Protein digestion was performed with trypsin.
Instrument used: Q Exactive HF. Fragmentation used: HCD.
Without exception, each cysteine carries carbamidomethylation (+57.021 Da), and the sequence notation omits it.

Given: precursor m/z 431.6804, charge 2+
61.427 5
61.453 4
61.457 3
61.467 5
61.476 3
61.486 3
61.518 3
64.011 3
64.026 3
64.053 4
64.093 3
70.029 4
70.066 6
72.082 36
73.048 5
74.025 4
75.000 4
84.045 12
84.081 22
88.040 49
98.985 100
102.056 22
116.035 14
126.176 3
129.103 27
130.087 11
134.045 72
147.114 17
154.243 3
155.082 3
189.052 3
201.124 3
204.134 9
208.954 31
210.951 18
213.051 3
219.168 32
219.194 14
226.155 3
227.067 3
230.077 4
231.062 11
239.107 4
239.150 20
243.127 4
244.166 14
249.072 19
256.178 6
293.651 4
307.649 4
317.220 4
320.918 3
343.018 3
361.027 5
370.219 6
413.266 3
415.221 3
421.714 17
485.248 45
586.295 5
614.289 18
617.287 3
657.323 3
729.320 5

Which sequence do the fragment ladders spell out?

Charge 2+ and m/z 431.6804 put the neutral mass of the precursor at 861.346 Da.

b ions, from the N-terminus, starting at a proton (1.007):
b2 256.178: +255.171 = a gap that fits R + V (order open)
b3 370.219: +114.041 = N
b4 485.248: +115.029 = D
b5 614.289: +129.041 = E
b6 729.320: +115.031 = D
The last b ion falls 115.02 short of MH+ minus water, which corresponds to D

What the steps support is [255.171 Da]NDEDD; they leave the rest open.

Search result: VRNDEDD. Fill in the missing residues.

255.171 Da is VR, whose residues add up to 255.170.
Its calculated mass is 861.346 Da, and the precursor gives 861.346.

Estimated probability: 98%
Assignments: 134.045 = y1, 88.040 = D immonium, 485.248 = b4, 72.082 = V immonium, 102.056 = E immonium, 239.150 = b2-NH3, 249.072 = y2, 614.289 = b5, 116.035 = y1-H2O, 84.045 = E-H2O immonium, 231.062 = y2-H2O, 256.178 = b2, 370.219 = b3, 586.295 = a5, 729.320 = b6, 307.649 = b5²⁺, 243.127 = b4²⁺